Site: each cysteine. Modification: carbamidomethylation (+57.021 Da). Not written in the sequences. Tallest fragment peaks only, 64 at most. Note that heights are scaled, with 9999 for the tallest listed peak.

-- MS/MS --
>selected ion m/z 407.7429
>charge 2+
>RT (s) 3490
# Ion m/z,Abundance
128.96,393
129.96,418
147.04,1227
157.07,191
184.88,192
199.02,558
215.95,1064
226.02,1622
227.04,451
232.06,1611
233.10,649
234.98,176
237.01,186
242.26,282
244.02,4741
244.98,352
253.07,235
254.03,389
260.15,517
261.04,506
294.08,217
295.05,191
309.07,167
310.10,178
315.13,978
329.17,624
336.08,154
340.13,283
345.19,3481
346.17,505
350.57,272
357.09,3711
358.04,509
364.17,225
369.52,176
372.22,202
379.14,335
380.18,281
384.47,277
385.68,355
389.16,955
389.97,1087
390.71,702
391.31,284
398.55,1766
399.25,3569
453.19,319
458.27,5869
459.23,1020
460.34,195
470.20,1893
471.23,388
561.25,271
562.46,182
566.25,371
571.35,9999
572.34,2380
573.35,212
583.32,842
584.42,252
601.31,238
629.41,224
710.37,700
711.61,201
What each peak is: 232.06 [y2], 345.19 [y3], 458.27 [y4], 571.35 [y5], 244.02 [b2], 357.09 [b3], 470.20 [b4], 583.32 [b5], 226.02 [b2-H2O], 340.13 [b3-NH3], 453.19 [b4-NH3], 566.25 [b5-NH3], 215.95 [a2], 329.17 [a3], 398.55 [precursor-H2O 2+], 358.04 [b3 M+1], 459.23 [y4 M+1], 471.23 [b4 M+1], 572.34 [y5 M+1], 584.42 [b5 M+1]
Sequence: NELLLGR
Posterior probability: 99%
Next best: none
Calculated mass: 813.4709 Da; Intensity explained: 68%; Bond coverage: 4 of 6; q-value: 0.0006; Protein match: Putative Zn-dependent peptidase (HNR31_000712, A0A7V9Z4K1); Location: 359-365; Protein's organism: Thermaerobacillus caldiproteolyticus; Residues the ladder does not order: N1-E2, G6-R7

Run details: The biological source of the sample is Thermaerobacillus caldiproteolyticus. Experimental condition: strain: 1A02591; material: culture supernatant (secretome); medium: casein medium (0.3% casein, 0.2% yeast extract, artificial seawater, pH 7.5); time: 12 h growth at 55°C; extract: TCA/acetone precipitated proteins, trypsin digest; genome: JAEILW000000000. Proteolytic enzyme: trypsin. Spectra were acquired by CID fragmentation; the instrument was LTQ Orbitrap Elite. Fragment tolerance: 0.5 m/z.